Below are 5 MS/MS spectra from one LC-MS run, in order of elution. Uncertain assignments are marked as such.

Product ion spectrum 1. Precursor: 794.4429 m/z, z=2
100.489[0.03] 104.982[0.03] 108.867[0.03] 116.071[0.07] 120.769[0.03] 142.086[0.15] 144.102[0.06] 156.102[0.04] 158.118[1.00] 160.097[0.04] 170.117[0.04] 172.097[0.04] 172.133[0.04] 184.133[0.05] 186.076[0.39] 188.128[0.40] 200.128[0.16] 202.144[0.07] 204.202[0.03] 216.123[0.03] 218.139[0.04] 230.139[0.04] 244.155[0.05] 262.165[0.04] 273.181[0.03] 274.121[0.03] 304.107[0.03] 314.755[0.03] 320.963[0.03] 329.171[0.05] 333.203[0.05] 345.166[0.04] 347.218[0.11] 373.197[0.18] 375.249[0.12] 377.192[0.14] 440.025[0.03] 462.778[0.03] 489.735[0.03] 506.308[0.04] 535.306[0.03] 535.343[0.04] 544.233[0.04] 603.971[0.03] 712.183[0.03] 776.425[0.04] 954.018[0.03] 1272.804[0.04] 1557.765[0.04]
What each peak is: none made
Proposed sequence: none found

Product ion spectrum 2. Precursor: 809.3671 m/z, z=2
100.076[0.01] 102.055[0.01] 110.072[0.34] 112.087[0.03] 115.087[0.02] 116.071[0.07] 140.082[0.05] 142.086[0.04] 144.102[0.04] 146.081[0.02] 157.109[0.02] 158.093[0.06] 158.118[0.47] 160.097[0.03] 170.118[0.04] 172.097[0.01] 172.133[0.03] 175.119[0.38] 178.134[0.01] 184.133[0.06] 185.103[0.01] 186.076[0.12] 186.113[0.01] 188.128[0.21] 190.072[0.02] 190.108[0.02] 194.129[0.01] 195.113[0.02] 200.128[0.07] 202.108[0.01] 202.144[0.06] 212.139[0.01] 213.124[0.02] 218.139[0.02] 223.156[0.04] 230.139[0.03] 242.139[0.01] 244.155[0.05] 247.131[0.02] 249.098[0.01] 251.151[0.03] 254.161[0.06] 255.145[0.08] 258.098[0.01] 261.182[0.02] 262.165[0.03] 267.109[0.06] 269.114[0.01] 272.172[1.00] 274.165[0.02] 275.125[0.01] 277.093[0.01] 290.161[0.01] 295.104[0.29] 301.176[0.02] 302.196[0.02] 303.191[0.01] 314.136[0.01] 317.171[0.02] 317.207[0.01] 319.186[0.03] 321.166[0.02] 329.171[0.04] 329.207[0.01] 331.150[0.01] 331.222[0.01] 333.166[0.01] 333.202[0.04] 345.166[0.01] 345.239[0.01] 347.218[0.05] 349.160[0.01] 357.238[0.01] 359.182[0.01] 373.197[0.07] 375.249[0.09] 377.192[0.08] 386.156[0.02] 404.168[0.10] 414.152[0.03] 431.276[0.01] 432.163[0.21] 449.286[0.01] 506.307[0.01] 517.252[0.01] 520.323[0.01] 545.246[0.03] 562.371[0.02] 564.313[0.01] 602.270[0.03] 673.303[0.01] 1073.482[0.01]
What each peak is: none made
Proposed sequence: unassigned

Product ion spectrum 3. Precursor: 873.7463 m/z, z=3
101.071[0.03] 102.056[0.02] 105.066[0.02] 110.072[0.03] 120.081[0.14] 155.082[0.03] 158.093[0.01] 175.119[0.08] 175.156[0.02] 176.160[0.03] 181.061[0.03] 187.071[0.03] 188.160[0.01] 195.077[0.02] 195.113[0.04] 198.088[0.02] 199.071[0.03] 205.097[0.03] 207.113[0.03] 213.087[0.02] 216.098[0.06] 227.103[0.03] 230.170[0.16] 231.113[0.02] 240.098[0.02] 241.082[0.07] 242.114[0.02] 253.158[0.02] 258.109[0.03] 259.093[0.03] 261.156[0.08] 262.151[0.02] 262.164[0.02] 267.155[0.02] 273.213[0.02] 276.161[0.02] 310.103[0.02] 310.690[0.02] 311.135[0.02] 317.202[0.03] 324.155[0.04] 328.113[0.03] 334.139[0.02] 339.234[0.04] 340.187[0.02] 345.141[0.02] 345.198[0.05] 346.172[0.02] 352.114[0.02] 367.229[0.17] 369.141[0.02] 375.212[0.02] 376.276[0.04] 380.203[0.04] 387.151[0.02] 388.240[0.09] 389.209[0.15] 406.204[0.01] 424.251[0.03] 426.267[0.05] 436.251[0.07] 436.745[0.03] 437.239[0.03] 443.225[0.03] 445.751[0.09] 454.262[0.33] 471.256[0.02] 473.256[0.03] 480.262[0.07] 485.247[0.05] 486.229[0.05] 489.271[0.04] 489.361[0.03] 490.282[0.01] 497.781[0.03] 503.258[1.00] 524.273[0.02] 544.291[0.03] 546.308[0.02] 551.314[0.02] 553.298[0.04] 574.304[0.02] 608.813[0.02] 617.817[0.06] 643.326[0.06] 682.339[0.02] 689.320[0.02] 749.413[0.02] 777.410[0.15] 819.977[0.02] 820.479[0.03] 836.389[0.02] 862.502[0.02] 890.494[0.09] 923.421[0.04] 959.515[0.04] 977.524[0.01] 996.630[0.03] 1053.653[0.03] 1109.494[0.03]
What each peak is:
mz,ion
175.119,y1 +R
262.151,y2 +S
406.204,y4 +GS
503.258,y5 +P
689.320,y7 +AD
836.389,y8 +F
923.421,y9 +S
1109.494,y11 +GE
367.229,b1 +(tmt)-H
454.262,b2 +S
551.314,b3 +P
276.161,b3^2
777.410,b5 +PE
389.209,b5^2
890.494,b6 +L
445.751,b6^2
977.524,b7 +S
489.271,b7^2
553.298,b8^2 +Q
617.817,b9^2 +E
682.339,b10^2 +E
158.093,y1-NH3
485.247,y5-H2O
486.229,y5-NH3
436.251,b2-H2O
267.155,b3-H2O^2
380.203,b5-H2O^2
436.745,b6-H2O^2
959.515,b7-H2O
480.262,b7-H2O^2
544.291,b8-H2O^2
608.813,b9-H2O^2
339.234,a1
426.267,a2
749.413,a5
862.502,a6
155.082,int(PG)
187.071,int(GE)
195.113,int(PP)
198.088,int(SQ-H2O)
205.097,int(FG)
213.087,int(DP)
216.098,int(SQ)
227.103,int(PE)
240.098,int(QE-H2O)
241.082,int(EE-H2O)
242.114,int(PGS)
258.109,int(QE)
259.093,int(EE)
324.155,int(PPE)
334.139,int(EFG)
340.187,int(PEL)
345.141,int(SQE)
369.141,int(QEE-H2O)
387.151,int(QEE)
437.239,int(PPEL)
524.273,int(PPELS)
101.071,immonium Q
102.056,immonium E
110.072,immonium H
120.081,immonium F
230.170,whole tag
Proposed sequence: (tmt)-HSPPELSQEEFGESFADPGSSR
Certainty: very strong, 99%
Error: +3.2 ppm; Protein match: Protein transport protein Sec16A (Sec16a, E9QAT4); Location: 2057-2078

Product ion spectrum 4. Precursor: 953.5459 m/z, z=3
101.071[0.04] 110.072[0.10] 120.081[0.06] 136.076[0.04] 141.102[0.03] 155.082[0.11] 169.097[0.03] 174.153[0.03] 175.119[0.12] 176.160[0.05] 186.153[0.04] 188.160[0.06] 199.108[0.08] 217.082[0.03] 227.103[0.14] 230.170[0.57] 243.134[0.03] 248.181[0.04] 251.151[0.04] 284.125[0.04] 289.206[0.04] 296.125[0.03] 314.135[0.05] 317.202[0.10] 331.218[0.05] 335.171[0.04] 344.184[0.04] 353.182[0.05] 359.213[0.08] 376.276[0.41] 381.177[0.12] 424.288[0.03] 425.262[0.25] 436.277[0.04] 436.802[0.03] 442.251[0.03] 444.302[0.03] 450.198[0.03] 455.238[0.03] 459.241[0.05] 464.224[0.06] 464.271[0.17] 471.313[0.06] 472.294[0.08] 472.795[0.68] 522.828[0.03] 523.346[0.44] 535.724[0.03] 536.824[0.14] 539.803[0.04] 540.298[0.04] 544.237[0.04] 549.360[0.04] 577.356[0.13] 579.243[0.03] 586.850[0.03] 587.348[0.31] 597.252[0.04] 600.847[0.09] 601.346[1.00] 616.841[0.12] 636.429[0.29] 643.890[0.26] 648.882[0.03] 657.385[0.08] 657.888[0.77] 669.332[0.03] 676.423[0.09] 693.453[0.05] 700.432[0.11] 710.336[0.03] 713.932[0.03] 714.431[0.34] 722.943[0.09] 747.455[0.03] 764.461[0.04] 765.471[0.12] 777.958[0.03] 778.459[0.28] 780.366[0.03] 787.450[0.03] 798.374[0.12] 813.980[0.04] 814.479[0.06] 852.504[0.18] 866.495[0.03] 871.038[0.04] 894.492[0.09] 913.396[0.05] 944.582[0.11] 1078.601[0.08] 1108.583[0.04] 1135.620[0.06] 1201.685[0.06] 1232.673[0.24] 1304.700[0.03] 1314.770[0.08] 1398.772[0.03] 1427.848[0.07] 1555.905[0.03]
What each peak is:
mz,ion
376.276,y1 +K(tmt)
523.346,y2 +F
636.429,y3 +L
765.471,y4 +E
852.504,y5 +S
1078.601,y7 +PE
539.803,y7^2
1135.620,y8 +G
1232.673,y9 +P
616.841,y9^2
359.213,b1 +(tmt)-E
472.294,b2 +L
944.582,b4 +K(tmt)D
472.795,b4^2
536.824,b5^2 +Q
1201.685,b6 +E
601.346,b6^2
1314.770,b7 +L
657.888,b7^2
1427.848,b8 +I
714.431,b8^2
1555.905,b9 +Q
778.459,b9^2
813.980,b10^2 +A
747.455,y4-H2O
648.882,b7-H2O^2
331.218,a1
444.302,a2
141.102,int(AP-CO)
155.082,int(PG)
169.097,int(AP)
199.108,int(PE-CO)
217.082,int(ES)
227.103,int(PE)
243.134,int(EL)
284.125,int(GPE)
296.125,int(PES-H2O)
314.135,int(PES)
381.177,int(PGPE)
597.252,int(PGPESE)
101.071,immonium Q
120.081,immonium F
230.170,whole tag
814.479,b10^2 M+1
Proposed sequence: (tmt)-ELK(tmt)DQELIQAPGPESELFK(tmt)
Certainty: very strong, 99%
Error: +4.0 ppm; Protein match: Microtubule-associated protein (Map4, A0A0G2JFH2); Location: 367-385

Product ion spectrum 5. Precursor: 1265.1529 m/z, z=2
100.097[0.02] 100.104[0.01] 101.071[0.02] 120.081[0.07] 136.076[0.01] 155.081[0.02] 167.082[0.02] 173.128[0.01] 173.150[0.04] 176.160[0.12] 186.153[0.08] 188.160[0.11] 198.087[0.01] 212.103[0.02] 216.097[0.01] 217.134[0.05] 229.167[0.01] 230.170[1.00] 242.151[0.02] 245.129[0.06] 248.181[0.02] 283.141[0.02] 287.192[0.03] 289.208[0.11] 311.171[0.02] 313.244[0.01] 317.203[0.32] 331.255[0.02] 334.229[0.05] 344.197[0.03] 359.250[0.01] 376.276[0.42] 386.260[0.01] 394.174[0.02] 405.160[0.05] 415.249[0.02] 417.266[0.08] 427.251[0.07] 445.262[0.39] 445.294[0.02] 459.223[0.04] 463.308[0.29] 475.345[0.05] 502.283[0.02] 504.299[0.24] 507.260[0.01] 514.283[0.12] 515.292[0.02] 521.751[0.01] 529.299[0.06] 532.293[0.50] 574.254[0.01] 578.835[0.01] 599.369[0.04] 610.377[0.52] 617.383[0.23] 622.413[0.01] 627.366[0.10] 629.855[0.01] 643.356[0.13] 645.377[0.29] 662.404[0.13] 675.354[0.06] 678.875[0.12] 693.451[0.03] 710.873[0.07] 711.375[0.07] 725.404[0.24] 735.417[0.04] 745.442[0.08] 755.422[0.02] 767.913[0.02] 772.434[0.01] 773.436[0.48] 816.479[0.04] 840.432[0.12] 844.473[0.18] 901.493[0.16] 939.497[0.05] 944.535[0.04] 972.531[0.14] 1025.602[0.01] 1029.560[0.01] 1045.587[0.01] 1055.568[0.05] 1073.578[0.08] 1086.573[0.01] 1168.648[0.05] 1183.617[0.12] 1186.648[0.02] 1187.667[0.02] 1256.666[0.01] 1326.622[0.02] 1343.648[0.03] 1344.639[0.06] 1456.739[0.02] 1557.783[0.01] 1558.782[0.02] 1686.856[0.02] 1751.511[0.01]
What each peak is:
mz,ion
376.276,y1 +K(tmt)
463.308,y2 +S
610.377,y3 +F
725.404,y4 +D
840.432,y5 +D
939.497,y6 +V
1086.573,y7 +F
1183.617,y8 +P
1343.648,y9 +C(cam)
1456.739,y10 +I
1557.783,y11 +T
317.203,b1 +(tmt)-S
445.262,b2 +Q
532.293,b3 +S
645.377,b4 +L
773.436,b5 +Q
844.473,b6 +A
901.493,b7 +G
972.531,b8 +A
1073.578,b9 +T
359.250,y1-NH3
445.294,y2-H2O
1326.622,y9-NH3
427.251,b2-H2O
514.283,b3-H2O
627.366,b4-H2O
755.422,b5-H2O
1055.568,b9-H2O
1168.648,b10-H2O
289.208,a1
417.266,a2
504.299,a3
617.383,a4
745.442,a5
816.479,a6
944.535,a8
1045.587,a9
198.087,int(QS-H2O)
216.097,int(QS)
217.134,int(PF-CO)
242.151,int(LQ)
245.129,int(PF)
344.197,int(PFV)
405.160,int(C(cam)PF)
459.223,int(PFVD)
574.254,int(PFVDD)
101.071,immonium Q
120.081,immonium F
230.170,whole tag
1558.782,y11 M+1
Proposed sequence: (tmt)-SQSLQAGATIC(cam)PFVDDFSK(tmt)
Certainty: very strong, 99%
Error: -2.9 ppm; Protein match: Isoform 3 of Titin (Ttn, A2ASS6-3); Location: 4323-4341

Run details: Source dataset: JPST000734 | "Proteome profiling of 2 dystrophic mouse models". organism=Mus musculus. Sample details: strain: C57BL/6 background; material: tibialis anterior muscle; health: mixed: healthy and Duchenne muscular dystrophy models; time: 80 weeks of age; multiplexed genotypes: wild type, mdx, mdx52 (3 mice each); fraction: IEF fraction 33. For digestion, trypsin was used. Precursors were fragmented using HCD; instrument: Q Exactive.